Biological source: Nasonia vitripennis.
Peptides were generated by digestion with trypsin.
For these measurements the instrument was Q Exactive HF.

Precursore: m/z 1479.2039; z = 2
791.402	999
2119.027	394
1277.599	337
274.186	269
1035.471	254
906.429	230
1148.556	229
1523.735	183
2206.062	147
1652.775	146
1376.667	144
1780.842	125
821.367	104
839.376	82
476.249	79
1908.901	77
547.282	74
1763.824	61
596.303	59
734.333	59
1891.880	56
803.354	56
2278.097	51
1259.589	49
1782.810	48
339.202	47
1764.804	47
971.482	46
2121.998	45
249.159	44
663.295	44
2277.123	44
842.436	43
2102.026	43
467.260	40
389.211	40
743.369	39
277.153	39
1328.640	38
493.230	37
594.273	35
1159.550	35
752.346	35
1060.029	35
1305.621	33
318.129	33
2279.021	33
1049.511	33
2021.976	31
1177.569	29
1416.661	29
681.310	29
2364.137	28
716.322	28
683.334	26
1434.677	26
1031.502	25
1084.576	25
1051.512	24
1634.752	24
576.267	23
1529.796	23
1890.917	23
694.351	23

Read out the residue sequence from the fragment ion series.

The precursor appears at m/z 1479.2039 with charge 2+; its neutral mass is 2956.393 Da.

y fragments, read from the C-terminus, starting with one water and one proton (19.018):
y2 274.186: +255.168 = perhaps R + V (order unknown)
y3 389.211: +115.025 = D
y4 476.249: +87.038 = S
y5 547.282: +71.033 = A
y6 694.351: +147.069 = F
y7 791.402: +97.051 = P
y8 906.429: +115.027 = D
y9 1035.471: +129.042 = E
y10 1148.556: +113.085 = L/I
y11 1277.599: +129.043 = E
y12 1376.667: +99.068 = V
y13 1523.735: +147.068 = F
y14 1652.775: +129.040 = E
y15 1780.842: +128.067 = Q
y16 1908.901: +128.059 = Q
y17 2021.976: +113.075 = L/I
y18 2119.027: +97.051 = P
y19 2206.062: +87.035 = S
y21 2364.137: +158.075 = perhaps A + S, or G + T (order unknown)
Delta mass, final y ion to intact peptide (MH+): 593.26 = unidentified residues

b ladder, starting at 1.007 for a proton, read from the N-terminus:
b2 277.153: +276.146 = perhaps L/I + Y (order unknown)
b4 493.230: +216.077 = perhaps D + T, or E + S (order unknown)
b5 594.273: +101.043 = T
b6 681.310: +87.037 = S
b7 752.346: +71.036 = A
b8 839.376: +87.030 = S
b10 1049.511: +210.135 = perhaps L/I + P (order unknown)
b11 1177.569: +128.058 = Q
b12 1305.621: +128.052 = Q
b13 1434.677: +129.056 = E

That gives [276.146 Da][216.077 Da]TSASPLQQEFVELEDPFASD[255.168 Da]; these steps do not settle the rest. L stands for leucine or isoleucine, which have the same mass.

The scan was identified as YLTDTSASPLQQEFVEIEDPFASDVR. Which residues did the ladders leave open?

The gap of 276.146 is YL, calculated 276.147.
The gap of 216.077 is TD, calculated 216.075.
The gap of 255.168 is VR, calculated 255.170.
Total: 2956.398 Da calculated, 2956.393 Da from the precursor.

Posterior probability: 99%
Matched peaks: 249.159 = a2 | 274.186 = y2 | 277.153 = b2 | 318.129 = internal-TDT | 339.202 = internal-PLQ | 389.211 = y3 | 467.260 = internal-PLQQ | 476.249 = y4 | 493.230 = b4 | 547.282 = y5 | 576.267 = b5-H2O | 594.273 = b5 | 596.303 = internal-PLQQE | 663.295 = b6-H2O | 681.310 = b6 | 694.351 = y6 | 734.333 = b7-H2O | 743.369 = internal-PLQQEF | 752.346 = b7 | 791.402 = y7 | 821.367 = b8-H2O | 839.376 = b8 | 906.429 = y8 | 1031.502 = b10-H2O | 1035.471 = y9 | 1049.511 = b10 | 1051.512 = y18-NH3++ | 1060.029 = y18++ | 1148.556 = y10 | 1159.550 = b11-H2O | 1177.569 = b11 | 1259.589 = y11-H2O | 1277.599 = y11 | 1305.621 = b12 | 1376.667 = y12 | 1416.661 = b13-H2O | 1434.677 = b13 | 1523.735 = y13 | 1634.752 = y14-H2O | 1652.775 = y14 | 1763.824 = y15-NH3 | 1780.842 = y15 | 1891.880 = y16-NH3 | 1908.901 = y16 | 2021.976 = y17 | 2119.027 = y18 | 2206.062 = y19 | 2364.137 = y21